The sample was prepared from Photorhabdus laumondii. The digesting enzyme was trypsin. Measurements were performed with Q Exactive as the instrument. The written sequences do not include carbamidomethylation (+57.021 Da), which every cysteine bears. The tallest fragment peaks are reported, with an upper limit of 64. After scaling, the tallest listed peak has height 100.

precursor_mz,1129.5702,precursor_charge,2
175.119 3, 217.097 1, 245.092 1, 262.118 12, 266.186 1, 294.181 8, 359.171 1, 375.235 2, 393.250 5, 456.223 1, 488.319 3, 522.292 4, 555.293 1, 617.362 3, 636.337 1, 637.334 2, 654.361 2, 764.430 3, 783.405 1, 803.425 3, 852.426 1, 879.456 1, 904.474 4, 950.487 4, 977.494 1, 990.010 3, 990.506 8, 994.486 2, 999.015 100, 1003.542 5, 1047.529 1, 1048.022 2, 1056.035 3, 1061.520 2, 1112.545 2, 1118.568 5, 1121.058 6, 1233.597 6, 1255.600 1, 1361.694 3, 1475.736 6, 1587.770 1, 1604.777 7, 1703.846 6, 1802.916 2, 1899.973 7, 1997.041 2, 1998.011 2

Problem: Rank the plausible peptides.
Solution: FNPPVVENKDDVTGEELTVR
Conf.: 99%
Runners-up: none

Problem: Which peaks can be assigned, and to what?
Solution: 175.12 = y1, 375.24 = y3, 488.32 = y4, 617.36 = y5, 803.43 = y7, 904.47 = y8, 1003.54 = y9, 1118.57 = y10, 1233.60 = y11, 1361.69 = y12, 1475.74 = y13, 1604.78 = y14, 1703.85 = y15, 852.43 = y15^2, 1802.92 = y16, 1899.97 = y17, 950.49 = y17^2, 999.02 = y18^2, 1056.04 = y19^2, 262.12 = b2, 359.17 = b3, 456.22 = b4, 555.29 = b5, 654.36 = b6, 783.41 = b7, 1255.60 = b11, 990.01 = y18-H2O^2, 990.51 = y18-NH3^2, 1047.53 = y19-NH3^2, 245.09 = b2-NH3, 637.33 = b6-NH3, 1121.06 = p-NH3^2, 294.18 = internal-PPV, 393.25 = internal-PPVV, 522.29 = internal-PPVVE, 636.34 = internal-PPVVEN, 1048.02 = y19-NH3^2 M+1

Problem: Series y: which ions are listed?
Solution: y1, y3, y4, y5, y7, y8, y9, y10, y11, y12, y13, y14, y15, y16, y17, y18 and y19.